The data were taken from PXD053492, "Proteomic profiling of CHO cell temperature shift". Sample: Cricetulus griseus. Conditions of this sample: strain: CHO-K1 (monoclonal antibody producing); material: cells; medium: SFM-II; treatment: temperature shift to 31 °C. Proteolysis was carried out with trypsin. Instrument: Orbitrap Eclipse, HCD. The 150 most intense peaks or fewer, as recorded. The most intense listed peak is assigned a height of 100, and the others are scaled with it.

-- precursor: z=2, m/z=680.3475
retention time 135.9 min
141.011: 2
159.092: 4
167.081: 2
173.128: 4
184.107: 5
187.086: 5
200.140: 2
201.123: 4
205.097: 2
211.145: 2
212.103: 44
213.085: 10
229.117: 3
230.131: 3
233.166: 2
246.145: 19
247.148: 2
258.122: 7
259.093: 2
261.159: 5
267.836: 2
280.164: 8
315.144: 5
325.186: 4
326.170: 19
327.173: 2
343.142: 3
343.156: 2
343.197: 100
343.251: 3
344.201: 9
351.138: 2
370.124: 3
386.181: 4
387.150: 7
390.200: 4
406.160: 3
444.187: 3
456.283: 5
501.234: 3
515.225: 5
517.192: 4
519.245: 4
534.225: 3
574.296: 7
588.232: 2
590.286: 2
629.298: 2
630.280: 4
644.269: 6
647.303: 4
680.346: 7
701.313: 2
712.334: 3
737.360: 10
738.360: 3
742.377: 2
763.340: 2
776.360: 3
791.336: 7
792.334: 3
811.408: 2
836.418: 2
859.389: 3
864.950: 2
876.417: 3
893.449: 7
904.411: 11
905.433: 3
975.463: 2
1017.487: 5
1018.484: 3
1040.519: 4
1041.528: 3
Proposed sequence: AWQEEFLIPNL
How sure: 0.99
Could also be: none in contention
Elemental formula: C65H94N14O18 | Theoretical neutral mass: 1358.6871 Da | Error: -4.9 ppm | Bond coverage: 8 of 10 | Neutral mass: 1358.680 Da | Order not fixed by the main ion series: A1-W2, N10-L11
Fragment annotation: y2 at 246.145, y3 at 343.197, y4 at 456.283, b2 at 258.122, b3 at 386.181, b4 at 515.225, b5 at 644.269, b6 at 791.336, b7 at 904.411, b8 at 1017.487, y2-NH3 at 229.117, y3-H2O at 325.186, y3-NH3 at 326.170, a2 at 230.131, a6 at 763.340, prec^2 at 680.346, internal PN-CO at 184.107, internal IP at 211.145, internal PN at 212.103, internal FL-CO at 233.166, internal EE at 259.093, internal FL at 261.159, internal WQ at 315.144, internal QEE at 387.150, internal EFL at 390.200, internal EEF at 406.160, internal WQE at 444.187, internal EEFL at 519.245, immonium W at 159.092, y2 M+1 at 247.148, y3-NH3 M+1 at 327.173, y3 M+1 at 344.201, b6 M+1 at 792.334, b8 M+1 at 1018.484